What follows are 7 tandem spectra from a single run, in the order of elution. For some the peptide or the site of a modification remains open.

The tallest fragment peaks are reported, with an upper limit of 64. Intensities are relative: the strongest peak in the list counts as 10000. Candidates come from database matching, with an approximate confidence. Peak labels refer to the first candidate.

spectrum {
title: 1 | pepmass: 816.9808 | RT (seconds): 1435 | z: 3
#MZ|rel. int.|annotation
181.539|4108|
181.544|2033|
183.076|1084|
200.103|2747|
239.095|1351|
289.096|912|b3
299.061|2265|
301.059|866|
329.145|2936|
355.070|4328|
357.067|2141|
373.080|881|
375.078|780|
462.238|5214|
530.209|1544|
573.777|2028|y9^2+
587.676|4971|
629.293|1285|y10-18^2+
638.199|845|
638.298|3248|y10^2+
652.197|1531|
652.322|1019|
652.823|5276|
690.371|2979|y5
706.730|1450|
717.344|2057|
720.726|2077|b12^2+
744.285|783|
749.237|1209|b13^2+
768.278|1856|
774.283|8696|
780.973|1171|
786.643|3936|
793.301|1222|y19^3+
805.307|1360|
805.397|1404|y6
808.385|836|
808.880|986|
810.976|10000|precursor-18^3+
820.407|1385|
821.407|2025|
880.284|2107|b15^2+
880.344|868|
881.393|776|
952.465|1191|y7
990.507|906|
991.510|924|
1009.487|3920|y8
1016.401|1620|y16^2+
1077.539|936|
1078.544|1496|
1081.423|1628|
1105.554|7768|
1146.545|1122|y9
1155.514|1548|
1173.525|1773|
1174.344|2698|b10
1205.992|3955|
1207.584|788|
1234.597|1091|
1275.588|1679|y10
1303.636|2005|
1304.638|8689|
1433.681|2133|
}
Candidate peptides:
1) AGC(+57.02)EC(+57.02)LNESDEHGFDNC(+57.02)LRK with a calcium ion in place of two protons (+37.947 Da); the site is not settled (confidence 40%)

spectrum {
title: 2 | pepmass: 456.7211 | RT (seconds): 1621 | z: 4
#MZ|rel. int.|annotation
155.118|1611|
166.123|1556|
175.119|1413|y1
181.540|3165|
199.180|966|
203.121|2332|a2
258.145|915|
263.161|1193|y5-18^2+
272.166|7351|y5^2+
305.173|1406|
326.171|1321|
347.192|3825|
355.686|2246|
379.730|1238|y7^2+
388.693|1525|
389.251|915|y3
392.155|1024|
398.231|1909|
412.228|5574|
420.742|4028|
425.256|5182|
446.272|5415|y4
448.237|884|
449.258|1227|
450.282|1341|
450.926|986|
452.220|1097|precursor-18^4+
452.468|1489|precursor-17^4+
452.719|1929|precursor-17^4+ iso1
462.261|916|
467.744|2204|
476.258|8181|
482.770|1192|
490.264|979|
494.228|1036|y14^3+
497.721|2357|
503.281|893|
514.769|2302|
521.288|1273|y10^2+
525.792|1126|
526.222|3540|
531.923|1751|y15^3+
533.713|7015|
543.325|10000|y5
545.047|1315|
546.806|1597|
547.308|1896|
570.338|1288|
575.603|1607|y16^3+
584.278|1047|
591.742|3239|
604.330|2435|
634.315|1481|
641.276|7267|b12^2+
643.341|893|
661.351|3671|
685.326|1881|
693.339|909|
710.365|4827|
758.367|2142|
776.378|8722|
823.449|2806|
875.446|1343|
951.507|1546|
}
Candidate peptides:
1) VMLGETNPADSKPGTIR plus a calcium ion in place of two protons (+37.947 Da), site not determined (confidence 90%)

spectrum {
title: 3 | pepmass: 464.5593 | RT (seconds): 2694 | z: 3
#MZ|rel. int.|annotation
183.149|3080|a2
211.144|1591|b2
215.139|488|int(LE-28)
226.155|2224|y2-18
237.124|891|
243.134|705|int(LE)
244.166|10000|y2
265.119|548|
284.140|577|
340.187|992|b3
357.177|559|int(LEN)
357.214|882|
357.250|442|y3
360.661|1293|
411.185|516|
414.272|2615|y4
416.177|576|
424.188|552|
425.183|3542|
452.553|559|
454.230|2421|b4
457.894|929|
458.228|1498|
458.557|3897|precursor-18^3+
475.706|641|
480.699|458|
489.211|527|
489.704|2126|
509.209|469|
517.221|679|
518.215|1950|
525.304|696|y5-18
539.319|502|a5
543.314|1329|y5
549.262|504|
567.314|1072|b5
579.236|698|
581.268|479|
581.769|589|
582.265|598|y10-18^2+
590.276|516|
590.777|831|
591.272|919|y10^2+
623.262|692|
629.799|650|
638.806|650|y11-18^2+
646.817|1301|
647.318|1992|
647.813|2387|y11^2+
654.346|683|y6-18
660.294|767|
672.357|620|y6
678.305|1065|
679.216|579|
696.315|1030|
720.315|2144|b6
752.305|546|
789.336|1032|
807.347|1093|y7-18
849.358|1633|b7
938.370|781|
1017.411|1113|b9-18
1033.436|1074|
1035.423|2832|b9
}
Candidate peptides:
1) PLENLEEEGLPK plus an aluminium ion in place of three protons (+23.958 Da), site not determined (confidence 90%)

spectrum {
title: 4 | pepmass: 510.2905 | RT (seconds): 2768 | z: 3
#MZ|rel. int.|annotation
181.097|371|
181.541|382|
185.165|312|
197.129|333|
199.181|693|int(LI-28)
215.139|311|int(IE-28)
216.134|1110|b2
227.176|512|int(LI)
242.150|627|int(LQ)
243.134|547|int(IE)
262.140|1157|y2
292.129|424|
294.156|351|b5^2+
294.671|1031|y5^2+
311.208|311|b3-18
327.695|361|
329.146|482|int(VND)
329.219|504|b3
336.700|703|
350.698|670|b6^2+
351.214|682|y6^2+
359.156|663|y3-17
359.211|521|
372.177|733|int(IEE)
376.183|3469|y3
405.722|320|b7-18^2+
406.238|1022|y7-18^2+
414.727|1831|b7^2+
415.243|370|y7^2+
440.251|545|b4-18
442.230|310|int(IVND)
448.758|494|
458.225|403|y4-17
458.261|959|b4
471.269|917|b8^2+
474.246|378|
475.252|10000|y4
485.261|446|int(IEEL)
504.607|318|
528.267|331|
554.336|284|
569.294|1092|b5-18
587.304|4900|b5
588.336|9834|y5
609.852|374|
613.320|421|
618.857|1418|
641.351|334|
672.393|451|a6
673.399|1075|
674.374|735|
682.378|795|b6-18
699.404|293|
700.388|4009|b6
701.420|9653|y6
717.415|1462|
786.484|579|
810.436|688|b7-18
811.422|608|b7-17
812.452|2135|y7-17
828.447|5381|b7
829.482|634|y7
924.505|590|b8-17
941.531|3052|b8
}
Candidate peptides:
1) SKIEELQLIVNDK (confidence 99%)

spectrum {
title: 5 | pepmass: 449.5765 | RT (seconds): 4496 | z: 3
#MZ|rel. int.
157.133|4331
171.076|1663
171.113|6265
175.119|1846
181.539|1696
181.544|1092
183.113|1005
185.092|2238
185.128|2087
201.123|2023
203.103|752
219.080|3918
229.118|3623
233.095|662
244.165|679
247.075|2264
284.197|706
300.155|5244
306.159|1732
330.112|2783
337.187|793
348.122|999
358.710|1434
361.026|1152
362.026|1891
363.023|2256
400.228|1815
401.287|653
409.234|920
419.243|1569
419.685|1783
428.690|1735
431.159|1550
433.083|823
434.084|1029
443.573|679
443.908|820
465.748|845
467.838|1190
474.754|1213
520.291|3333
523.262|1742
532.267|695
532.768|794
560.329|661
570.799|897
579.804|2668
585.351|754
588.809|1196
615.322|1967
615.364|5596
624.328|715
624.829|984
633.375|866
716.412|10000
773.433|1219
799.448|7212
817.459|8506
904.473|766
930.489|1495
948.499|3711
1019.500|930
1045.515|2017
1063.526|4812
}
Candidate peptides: none found

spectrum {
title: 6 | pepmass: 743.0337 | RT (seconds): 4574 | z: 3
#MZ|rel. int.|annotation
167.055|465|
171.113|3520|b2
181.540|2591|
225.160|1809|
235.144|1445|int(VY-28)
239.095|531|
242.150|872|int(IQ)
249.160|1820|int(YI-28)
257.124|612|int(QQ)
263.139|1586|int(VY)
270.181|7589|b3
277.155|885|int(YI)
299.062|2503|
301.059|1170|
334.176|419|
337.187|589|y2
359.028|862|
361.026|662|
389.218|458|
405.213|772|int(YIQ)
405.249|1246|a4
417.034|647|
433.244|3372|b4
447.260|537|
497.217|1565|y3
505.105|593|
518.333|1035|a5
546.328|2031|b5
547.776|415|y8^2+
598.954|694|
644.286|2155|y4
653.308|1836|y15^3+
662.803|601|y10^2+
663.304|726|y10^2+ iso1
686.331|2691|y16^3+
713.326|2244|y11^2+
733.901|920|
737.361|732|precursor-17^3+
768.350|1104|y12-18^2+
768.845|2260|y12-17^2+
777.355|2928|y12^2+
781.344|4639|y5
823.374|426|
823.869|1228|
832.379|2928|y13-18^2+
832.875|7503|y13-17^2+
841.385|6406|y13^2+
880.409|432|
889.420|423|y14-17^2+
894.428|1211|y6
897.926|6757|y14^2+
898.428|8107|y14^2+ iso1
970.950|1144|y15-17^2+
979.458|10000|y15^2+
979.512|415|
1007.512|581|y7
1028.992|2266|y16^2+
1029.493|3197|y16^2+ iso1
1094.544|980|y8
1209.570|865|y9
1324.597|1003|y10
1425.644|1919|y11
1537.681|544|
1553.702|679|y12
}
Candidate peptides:
1) GLVYIQQTDDSLIHFC(+57.02)W(+3.99)K (confidence 90%)

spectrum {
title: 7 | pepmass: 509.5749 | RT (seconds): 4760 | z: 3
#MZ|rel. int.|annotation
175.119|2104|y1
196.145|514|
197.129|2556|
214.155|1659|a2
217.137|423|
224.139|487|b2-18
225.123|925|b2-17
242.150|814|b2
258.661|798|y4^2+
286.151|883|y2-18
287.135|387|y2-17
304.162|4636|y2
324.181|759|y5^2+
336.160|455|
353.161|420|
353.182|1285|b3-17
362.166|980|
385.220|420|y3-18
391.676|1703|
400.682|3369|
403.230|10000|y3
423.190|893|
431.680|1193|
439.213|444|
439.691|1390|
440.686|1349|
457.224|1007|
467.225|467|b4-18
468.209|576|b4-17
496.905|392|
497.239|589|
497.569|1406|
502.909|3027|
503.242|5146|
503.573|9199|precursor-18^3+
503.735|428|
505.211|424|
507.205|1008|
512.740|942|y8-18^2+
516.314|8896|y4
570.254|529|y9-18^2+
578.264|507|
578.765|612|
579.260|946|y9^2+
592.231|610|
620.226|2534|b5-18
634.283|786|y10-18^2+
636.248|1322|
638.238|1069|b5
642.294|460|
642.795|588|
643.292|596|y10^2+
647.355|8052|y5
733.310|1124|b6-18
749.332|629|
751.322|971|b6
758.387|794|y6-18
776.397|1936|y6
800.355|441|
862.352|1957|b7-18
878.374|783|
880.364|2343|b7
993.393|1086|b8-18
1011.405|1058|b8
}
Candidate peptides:
1) QLQDELEMLVER and an aluminium ion in place of three protons (+23.958 Da), position not fixed by the fragments (confidence 90%)

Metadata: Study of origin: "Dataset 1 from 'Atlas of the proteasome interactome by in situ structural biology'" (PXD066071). The sample comes from Homo sapiens. Cells crosslinked with SDA and UV, streptavidin pull-down, TEV elution, digestion; peptides fractionated by size exclusion (Superdex 30) then SCX; Orbitrap Eclipse, BoxCar acquisition, optional FAIMS. Recorded for this sample: treatment: in situ SDA crosslinking with UV; fraction: SEC fraction 9. The digestion used trypsin. The instrument in this experiment was Orbitrap Eclipse.